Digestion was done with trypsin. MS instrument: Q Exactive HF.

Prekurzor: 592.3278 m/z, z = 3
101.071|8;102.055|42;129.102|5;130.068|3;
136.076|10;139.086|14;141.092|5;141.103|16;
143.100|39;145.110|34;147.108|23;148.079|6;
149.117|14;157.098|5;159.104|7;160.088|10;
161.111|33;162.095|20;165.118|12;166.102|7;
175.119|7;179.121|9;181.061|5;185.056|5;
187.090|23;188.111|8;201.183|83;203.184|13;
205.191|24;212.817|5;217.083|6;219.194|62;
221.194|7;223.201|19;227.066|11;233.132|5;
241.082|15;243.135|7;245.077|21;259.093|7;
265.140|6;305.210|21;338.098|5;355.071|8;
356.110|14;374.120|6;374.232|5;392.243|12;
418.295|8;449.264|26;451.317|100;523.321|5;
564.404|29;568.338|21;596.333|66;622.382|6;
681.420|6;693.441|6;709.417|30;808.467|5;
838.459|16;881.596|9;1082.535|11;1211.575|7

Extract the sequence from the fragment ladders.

A neutral mass of 1773.962 Da follows from the precursor at m/z 592.3278 with charge 3+.

We read the y series from the C-terminus, starting from water plus a proton (19.018):
y1 451.317: +432.299 = K(+304.21)
y2 564.404: +113.087 = L/I
y3 693.441: +129.037 = E
y4 808.467: +115.026 = D
Step from the final y ion to the whole peptide (MH+): 966.50 = an unread stretch

b ladder, starting at 1.007 for a proton, read from the N-terminus:
b1 392.243: +391.236 = S with the terminal +304.21
b2 449.264: +57.021 = G
b3 596.333: +147.069 = F
b4 709.417: +113.084 = L/I
b5 838.459: +129.042 = E
b7 1082.535: +244.076 = possibly D + E, or M(+15.99) + P
b8 1211.575: +129.040 = E
Remainder from the last b ion to MH+ minus water: 545.38 = possibly K(+304.21) + L/I

b 838.459 plus y 808.467 differs from the neutral mass plus two protons by 129.05 = E

Calculated mass 1773.961 Da; matched peptide (+304.21)-SGFIEEDELK(+304.21). The steps do not tell L from I, so the letters chosen there are not shown by the ladders.

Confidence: 99%
Assigned peaks:
102.055  imm(E)
305.210  intact tag
356.110  internal EED-H2O
374.120  internal EED
392.243  b1
449.264  b2
451.317  y1
564.404  y2
568.338  a3
596.333  b3
681.420  a4
693.441  y3
709.417  b4
808.467  y4
838.459  b5
1082.535  b7
1211.575  b8